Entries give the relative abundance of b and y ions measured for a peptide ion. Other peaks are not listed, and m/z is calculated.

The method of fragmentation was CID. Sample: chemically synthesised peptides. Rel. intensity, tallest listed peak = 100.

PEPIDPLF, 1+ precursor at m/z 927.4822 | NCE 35
701.387, 100 y6;
552.266, 88 b5;
762.403, 25 b7;
376.223, 15 y3;
491.250, 12 y4;
437.239, 9 b4;
324.155, 2 b3;
830.429, 2 y7;
649.319, 1 b6

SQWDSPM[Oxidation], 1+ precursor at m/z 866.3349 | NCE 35
604.236, 100 b5;
263.106, 84 y2;
651.244, 70 y5;
350.138, 37 y3;
701.289, 12 b6;
465.165, 11 y4;
402.177, 7 b3;
517.204, 4 b4;
779.303, 1 y6

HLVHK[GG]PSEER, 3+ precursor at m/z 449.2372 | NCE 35
365.211, 100 b5++;
617.289, 100 y5;
430.217, 79 y6++;
604.823, 37 y9++;
309.148, 35 y5++;
548.281, 34 y8++;
586.296, 31 b9++;
487.278, 18 b4;
433.204, 15 y3;
498.746, 15 y7++;
520.236, 15 y4;
251.150, 14 b2;
729.415, 12 b5;
175.119, 11 y1;
413.738, 10 b6++;
304.162, 7 y2;
521.775, 7 b8++;
350.219, 6 b3;
457.254, 3 b7++;
859.427, 3 y6;
244.142, 2 b4++

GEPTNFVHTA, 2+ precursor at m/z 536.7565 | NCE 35
443.725, 100 y8++;
886.442, 7 y8;
492.233, 3 b9++;
187.071, 2 b2;
328.162, 2 y3;
427.230, 2 y4;
574.298, 2 y5;
745.352, 2 b7;
499.215, 1 b5;
646.283, 1 b6

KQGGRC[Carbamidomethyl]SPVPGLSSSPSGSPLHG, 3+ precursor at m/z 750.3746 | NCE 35
970.489, 100 b9;
1019.013, 98 b21++;
640.318, 85 y14++;
485.748, 43 b9++;
619.327, 40 b12++;
662.843, 36 b13++;
1061.011, 36 y22++;
1279.628, 35 y14;
1012.469, 33 y11;
996.981, 28 y21++;
913.944, 27 b19++;
925.437, 26 y10;
706.359, 24 b14++;
738.378, 23 y16++;
838.405, 22 y9;
423.235, 13 y4;
562.785, 10 b11++;
654.321, 10 y7;
534.274, 8 b10++;
463.222, 7 y10++;
1125.553, 7 y12;
1182.575, 7 y13;
567.289, 6 y6;
1067.542, 6 b10;
687.336, 5 b6;
689.852, 5 y15++;
376.190, 4 y8++;
510.267, 4 y5;
563.280, 4 y12++;
870.428, 4 b18++;
213.098, 3 y2;
436.214, 3 b8++;
527.305, 3 b5;
774.368, 3 b7;
798.402, 3 b16++;
841.918, 3 b17++;
962.471, 3 b20++;
968.471, 3 y20++;
326.182, 2 y3;
327.664, 2 y7++;
344.171, 2 b6++;
371.204, 2 b4;
387.687, 2 b7++;
506.738, 2 y11++;
591.791, 2 y13++;
871.420, 2 b8;
1124.563, 2 b11;
1237.647, 2 b12;
257.161, 1 b2;
419.706, 1 y9++;
781.894, 1 y17++;
861.909, 1 y18++;
939.960, 1 y19++

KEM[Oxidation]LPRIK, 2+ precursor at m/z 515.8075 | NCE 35
902.513, 100 y7;
884.502, 89 b7;
258.145, 69 b2;
615.317, 64 b5;
416.298, 25 y3;
451.760, 24 y7++;
260.197, 20 y2;
626.435, 16 y5;
387.239, 11 y6++;
442.755, 10 b7++;
257.179, 8 y4++;
147.113, 7 y1;
386.213, 6 b6++;
405.180, 6 b3;
771.418, 6 b6;
313.721, 4 y5++;
773.470, 3 y6